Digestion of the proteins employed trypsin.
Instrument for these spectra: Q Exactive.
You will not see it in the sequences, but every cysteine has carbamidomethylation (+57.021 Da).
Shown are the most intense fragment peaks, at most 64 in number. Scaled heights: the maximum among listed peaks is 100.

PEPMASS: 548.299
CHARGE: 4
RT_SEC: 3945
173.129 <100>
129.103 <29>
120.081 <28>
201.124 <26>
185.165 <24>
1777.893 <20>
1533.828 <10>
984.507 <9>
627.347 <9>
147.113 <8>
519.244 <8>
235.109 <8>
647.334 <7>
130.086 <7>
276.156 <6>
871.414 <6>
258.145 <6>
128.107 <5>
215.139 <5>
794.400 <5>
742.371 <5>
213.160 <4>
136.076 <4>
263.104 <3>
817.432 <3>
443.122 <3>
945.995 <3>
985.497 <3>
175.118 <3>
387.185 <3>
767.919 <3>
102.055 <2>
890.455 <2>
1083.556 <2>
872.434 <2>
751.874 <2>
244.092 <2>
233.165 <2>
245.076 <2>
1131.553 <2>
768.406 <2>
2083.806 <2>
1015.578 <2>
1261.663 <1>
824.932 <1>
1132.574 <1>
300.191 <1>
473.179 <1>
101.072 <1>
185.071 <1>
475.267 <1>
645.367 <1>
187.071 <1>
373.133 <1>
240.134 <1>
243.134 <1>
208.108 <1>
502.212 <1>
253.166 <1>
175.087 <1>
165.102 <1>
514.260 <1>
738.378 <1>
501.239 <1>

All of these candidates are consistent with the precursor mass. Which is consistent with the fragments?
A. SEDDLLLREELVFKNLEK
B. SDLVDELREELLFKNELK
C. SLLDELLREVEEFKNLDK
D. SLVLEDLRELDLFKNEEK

(D)

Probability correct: 99%
Identified fragments: 102.055 Imm-E; 120.081 Imm-F; 129.103 y1-18; 130.086 y1-17; 147.113 y1; 173.129 a2; 185.165 LV-28 internal; 201.124 b2; 213.160 LV internal; 215.139 LE-28 internal; 243.134 LE internal; 244.092 NE internal; 245.076 ED internal; 258.145 y2-18; 276.156 y2; 300.191 b3; 373.133 NEE internal; 387.185 y3-18; 502.212 y4-17; 514.260 EDLR internal; 519.244 y4; 647.334 y5; 794.400 y6; 824.932 y13^2; 890.455 y7-17; 945.995 y15^2; 1533.828 y12; 1777.893 y14